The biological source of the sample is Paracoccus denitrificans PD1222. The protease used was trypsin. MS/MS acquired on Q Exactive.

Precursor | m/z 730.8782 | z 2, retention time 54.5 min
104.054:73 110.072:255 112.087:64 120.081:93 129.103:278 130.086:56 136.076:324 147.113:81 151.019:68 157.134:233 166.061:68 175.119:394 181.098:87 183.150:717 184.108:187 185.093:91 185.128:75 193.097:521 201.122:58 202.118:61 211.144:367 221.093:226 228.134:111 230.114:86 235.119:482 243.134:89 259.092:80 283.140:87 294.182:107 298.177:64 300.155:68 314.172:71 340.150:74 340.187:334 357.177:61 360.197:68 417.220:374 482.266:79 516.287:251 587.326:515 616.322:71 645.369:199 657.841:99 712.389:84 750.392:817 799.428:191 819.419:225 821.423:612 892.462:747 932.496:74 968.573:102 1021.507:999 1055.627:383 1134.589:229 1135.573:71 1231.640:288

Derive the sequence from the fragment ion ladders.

The uncharged mass of the precursor at m/z 730.8782 (2+) is 1459.742 Da.

y ladder, starting at 19.018 for water plus a proton, read from the C-terminus:
y1 175.119: +156.101 = R
y? 360.197: +185.078 = maybe A + N, or G + Q; order not shown
y? 417.220: +57.023 = G
y? 516.287: +99.067 = V
y? 587.326: +71.039 = A
y? 750.392: +163.066 = Y
y? 821.423: +71.031 = A
y? 892.462: +71.039 = A
y? 1021.507: +129.045 = E
y? 1134.589: +113.082 = L/I
y? 1231.640: +97.051 = P
Beyond the last y ion, up to the whole peptide (MH+): 229.11 = maybe Q + T; order not shown

Reading, N- to C-terminus: <gap 229.11>PLEAAYAVG<gap 185.078>R (unresolved stretches are given as masses). Mass does not tell L from I, so L stands for either.

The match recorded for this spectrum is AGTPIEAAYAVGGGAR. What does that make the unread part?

AGT accounts for the 229.11 gap (calc. 229.106).
GGA accounts for the 185.078 gap (calc. 185.080).
Calculated mass 1459.742 Da; observed 1459.742 Da.

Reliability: 99%
Fragment annotation:
175.12 y1 +R
360.20 y4 +GGA
417.22 y5 +G
516.29 y6 +V
587.33 y7 +A
750.39 y8 +Y
821.42 y9 +A
892.46 y10 +A
1021.51 y11 +E
1134.59 y12 +I
1231.64 y13 +P
616.32 y13++
230.11 b3 +AGT
657.84 y14-H2O++
202.12 a3
183.15 int. PI-CO
211.14 int. PI
228.13 int. AVG
243.13 int. IE
314.17 int. IEA
340.19 int. PIE
112.09 imm. R-NH3
136.08 imm. Y